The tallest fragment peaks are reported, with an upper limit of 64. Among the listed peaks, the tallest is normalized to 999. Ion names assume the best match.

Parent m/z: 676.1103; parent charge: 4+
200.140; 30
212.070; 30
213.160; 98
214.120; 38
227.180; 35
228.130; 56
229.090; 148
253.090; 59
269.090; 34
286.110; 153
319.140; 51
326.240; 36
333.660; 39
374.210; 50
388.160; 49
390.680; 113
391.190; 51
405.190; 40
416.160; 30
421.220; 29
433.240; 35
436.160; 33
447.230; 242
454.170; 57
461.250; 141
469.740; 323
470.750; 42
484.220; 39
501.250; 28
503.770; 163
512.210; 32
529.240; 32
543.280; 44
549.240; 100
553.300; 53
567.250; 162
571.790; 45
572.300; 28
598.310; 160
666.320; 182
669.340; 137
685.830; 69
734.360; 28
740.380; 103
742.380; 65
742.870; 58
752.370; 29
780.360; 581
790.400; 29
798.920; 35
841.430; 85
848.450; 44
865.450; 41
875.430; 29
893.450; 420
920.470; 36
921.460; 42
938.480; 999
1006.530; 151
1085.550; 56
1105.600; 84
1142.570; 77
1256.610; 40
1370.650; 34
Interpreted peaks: 213.160 (int(IV)) | 214.120 (int(VN)) | 253.090 (b_2) | 319.140 (int(NGF)) | 333.660 (b_7++) | 374.210 (y_4) | 390.680 (b_8++) | 421.220 (y_9++) | 436.160 (b_5-H2O) | 447.230 (b_9++) | 454.170 (b_5) | 461.250 (y_5) | 469.740 (y_10++) | 503.770 (b_10++) | 543.280 (y_11++) | 549.240 (b_6-H2O) | 553.300 (b_11++) | 567.250 (b_6) | 571.790 (y_12++) | 598.310 (y_6) | 666.320 (b_7) | 669.340 (y_7) | 685.830 (y_14++) | 740.380 (y_8) | 742.380 (y_15++) | 752.370 (a_8) | 780.360 (b_8) | 790.400 (y_16-NH3++) | 798.920 (y_16++) | 841.430 (y_9) | 848.450 (y_17++) | 865.450 (a_9) | 875.430 (b_9-H2O) | 893.450 (b_9) | 920.470 (y_10-H2O) | 921.460 (y_10-NH3) | 938.480 (y_10) | 1006.530 (b_10) | 1085.550 (y_11) | 1105.600 (b_11) | 1142.570 (y_12) | 1256.610 (y_13) | 1370.650 (y_14)
First choice: DHGGSIVNIIVLLNNGFPTAAHSGAAR [99%]
Chemical formula: C118H189N37O36; Calculated mass: 2700.4096 Da; Error: +0.9 ppm; Matched intensity: 84%; Source protein: Peroxisomal trans-2-enoyl-CoA reductase (Pecr, Q9WVK3); Organism: Rattus norvegicus; Neutral mass: 2700.412 Da; Residues the ladder does not order: D1-H2, G3-S5, G24-R27

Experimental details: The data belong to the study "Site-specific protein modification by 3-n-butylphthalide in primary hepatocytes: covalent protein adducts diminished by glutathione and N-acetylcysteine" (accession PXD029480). Sample organism: Rattus norvegicus. Digestion was done with trypsin. Tandem mass spectra were obtained on Q Exactive HF-X.